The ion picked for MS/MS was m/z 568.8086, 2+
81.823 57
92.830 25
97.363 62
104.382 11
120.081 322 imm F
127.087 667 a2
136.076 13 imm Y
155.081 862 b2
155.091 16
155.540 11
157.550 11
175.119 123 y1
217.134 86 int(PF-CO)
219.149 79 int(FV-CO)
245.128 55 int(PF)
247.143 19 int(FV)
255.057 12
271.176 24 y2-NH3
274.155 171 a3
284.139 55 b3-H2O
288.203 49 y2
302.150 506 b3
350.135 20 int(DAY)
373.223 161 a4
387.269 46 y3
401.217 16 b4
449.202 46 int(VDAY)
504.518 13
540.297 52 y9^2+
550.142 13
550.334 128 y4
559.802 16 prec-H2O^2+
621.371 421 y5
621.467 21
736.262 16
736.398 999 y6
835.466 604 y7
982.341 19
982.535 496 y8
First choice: GPFVDAYVLR (firm, 99%)
Elemental formula: C54H81N13O14
Calculated monoisotopic mass: 1135.6026 Da
Error: +0.0 ppm
Explained intensity: 95%
Source protein: Small ribosomal subunit protein uS19 (rpsS, A1B031)
Taxon: Paracoccus denitrificans
Precursor neutral mass: 1135.603 Da
Order not fixed by the main ion series: none

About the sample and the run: The sample originates from Paracoccus denitrificans SD1. Sample conditions: material: cells. The peptides come from proteins digested with trypsin. Recorded with HCD fragmentation (instrument: Orbitrap Exploris 480).